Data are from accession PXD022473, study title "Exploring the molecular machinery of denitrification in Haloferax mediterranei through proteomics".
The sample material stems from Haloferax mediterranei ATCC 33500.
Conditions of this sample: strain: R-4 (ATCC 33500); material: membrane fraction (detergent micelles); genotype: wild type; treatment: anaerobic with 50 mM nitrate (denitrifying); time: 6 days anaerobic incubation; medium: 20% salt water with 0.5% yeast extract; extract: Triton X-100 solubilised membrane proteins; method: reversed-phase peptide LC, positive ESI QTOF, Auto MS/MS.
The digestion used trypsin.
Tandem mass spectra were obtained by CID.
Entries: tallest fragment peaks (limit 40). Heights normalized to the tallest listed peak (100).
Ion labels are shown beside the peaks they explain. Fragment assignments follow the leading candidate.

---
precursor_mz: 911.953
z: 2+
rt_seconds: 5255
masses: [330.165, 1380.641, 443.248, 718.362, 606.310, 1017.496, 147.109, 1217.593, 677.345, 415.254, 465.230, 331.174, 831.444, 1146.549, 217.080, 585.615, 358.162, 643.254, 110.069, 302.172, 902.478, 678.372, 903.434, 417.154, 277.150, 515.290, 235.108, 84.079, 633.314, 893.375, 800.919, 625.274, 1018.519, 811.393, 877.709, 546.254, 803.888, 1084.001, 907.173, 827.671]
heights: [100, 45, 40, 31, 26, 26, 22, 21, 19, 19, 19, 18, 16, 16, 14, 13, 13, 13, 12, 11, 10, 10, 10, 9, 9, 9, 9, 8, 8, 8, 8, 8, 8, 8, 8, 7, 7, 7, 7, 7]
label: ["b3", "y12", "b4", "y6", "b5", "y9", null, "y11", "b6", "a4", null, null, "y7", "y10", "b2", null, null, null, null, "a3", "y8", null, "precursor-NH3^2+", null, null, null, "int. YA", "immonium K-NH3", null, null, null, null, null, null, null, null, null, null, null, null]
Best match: TDLIYAEDAIDDDLIK 99%
Formula: C80H127N17O31
Monoisotopic mass: 1821.8884 Da
Bonds covered: 9 of 15
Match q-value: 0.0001
Protein match: Aconitate hydratase (citB, I3R681)
Order not fixed by the main ion series: T1-D2, D11-K16